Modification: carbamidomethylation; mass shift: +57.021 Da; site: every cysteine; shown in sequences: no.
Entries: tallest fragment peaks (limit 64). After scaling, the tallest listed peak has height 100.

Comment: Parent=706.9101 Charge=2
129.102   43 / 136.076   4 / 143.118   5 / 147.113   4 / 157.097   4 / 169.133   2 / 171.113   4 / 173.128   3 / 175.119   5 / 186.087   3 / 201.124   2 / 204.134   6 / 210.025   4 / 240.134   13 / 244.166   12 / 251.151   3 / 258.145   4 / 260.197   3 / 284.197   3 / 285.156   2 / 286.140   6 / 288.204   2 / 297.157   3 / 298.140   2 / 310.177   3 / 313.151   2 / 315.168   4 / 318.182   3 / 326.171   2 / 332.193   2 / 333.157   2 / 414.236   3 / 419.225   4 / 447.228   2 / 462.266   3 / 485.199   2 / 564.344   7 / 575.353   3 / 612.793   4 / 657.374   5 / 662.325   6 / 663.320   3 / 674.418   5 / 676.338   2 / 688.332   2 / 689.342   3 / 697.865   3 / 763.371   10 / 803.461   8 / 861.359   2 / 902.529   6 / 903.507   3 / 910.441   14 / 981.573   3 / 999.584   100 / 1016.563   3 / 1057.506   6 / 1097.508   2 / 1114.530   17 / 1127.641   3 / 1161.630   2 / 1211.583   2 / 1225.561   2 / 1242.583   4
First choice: VGEKPVEVISLSR
Assignment confidence: 99%
PTMs: none; Molecular formula: C62H109N17O20; Intensity explained: 54%; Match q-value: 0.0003; Species: Homo sapiens; Precursor neutral mass: 1411.806 Da
Matched peaks:
y9+	999.584
a2+	129.102
y7+	803.461
y10++	564.344
b3+	286.140
y8+	902.529
y1+	175.119
y12++	657.374
y6+	674.418
a3+	258.145
int(GEK)	315.168
b2+	157.097
int(GEK-H2O)	297.157
b4+	414.236
y4+	462.266
y5+	575.353
int(IS-CO)	173.128
y9-H2O+	981.573
int(IS)	201.124
int(PVE)	326.171

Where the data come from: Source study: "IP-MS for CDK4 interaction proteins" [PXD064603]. Sample species: Homo sapiens. Experimental condition: strain: HEK-293T; material: cells; genotype: Flag-CDK4 overexpression; treatment: anti-Flag immunoprecipitation; time: 48 h after transfection; extract: Flag M2-agarose pull-down, SDS-PAGE. Proteolysis: trypsin. Spectra were recorded on Orbitrap Fusion Lumos using HCD fragmentation.